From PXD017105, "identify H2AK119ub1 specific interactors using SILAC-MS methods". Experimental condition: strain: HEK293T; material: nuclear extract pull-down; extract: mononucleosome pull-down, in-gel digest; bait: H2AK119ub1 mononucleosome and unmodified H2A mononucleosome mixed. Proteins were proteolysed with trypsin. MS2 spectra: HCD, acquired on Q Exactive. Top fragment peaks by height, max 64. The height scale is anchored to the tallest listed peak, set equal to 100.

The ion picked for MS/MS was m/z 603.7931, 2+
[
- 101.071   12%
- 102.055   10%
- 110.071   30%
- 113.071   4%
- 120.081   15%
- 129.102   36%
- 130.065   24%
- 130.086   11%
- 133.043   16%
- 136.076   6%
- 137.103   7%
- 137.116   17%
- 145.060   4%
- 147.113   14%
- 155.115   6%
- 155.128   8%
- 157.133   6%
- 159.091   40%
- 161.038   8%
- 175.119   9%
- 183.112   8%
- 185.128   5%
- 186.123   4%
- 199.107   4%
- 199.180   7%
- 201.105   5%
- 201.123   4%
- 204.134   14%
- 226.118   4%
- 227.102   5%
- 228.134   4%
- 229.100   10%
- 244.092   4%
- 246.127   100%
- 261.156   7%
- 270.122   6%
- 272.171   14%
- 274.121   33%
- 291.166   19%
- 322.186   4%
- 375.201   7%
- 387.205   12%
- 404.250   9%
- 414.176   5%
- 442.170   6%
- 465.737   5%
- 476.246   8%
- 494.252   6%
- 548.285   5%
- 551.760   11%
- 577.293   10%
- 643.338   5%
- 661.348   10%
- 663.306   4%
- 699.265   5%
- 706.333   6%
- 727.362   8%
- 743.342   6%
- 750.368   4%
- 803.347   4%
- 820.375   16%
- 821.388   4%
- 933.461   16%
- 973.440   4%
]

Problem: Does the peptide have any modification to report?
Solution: Yes, carbamidomethylation on C1.

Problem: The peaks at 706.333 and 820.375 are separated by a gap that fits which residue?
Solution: Here the gap is 114.042, a match for asparagine (N) with its residue mass of 114.043.

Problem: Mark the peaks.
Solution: 102.055 -> E immonium; 129.102 -> y1-H2O; 130.086 -> y1-NH3; 133.043 -> a1; 147.113 -> y1; 246.127 -> a2; 261.156 -> y2; 274.121 -> b2; 375.201 -> y3; 387.205 -> b3; 476.246 -> y4; 577.293 -> y5; 706.333 -> y6; 803.347 -> y7-NH3; 820.375 -> y7; 933.461 -> y8

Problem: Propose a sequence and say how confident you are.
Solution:
- C[Carbamidomethyl]LLNETTNNK (99%)

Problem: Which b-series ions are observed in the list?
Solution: b2 and b3.

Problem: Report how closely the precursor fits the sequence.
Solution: The error is +0.5 ppm, given a calculated m/z of 603.7928.